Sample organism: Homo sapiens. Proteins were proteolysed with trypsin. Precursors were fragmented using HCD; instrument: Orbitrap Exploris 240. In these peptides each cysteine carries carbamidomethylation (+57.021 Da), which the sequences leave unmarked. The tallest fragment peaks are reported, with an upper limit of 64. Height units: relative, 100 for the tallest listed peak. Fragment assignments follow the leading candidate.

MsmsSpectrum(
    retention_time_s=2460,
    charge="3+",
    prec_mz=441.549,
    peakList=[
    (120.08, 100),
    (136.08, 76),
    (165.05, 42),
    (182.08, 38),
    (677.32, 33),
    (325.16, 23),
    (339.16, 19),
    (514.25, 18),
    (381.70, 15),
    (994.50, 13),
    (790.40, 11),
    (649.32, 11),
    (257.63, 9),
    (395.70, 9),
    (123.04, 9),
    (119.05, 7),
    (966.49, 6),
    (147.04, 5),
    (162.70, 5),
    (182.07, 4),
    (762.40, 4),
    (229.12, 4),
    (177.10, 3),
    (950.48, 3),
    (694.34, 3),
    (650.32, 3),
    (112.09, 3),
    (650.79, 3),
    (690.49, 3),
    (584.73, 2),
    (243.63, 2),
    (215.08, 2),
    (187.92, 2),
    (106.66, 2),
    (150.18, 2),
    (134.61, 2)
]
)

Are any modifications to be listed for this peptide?
No reportable modification.

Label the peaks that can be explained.
182.08  y_1 +Y
229.12  b_3++ +RYH
514.25  b_4 +G
257.63  b_4++
677.32  b_5 +Y
339.16  b_5++
790.40  b_6 +I
395.70  b_6++
994.50  b_8 +FG
649.32  a_5
762.40  a_6
966.49  a_8
112.09  imm R-NH3
120.08  imm F
136.08  imm Y

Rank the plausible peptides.
RYHGYIFGFY
Conf.: 99%
Alternative assignments: -

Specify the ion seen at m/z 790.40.
It is b_6 at m/z 790.40: the first 6 residues (RYHGYI), charge 1+.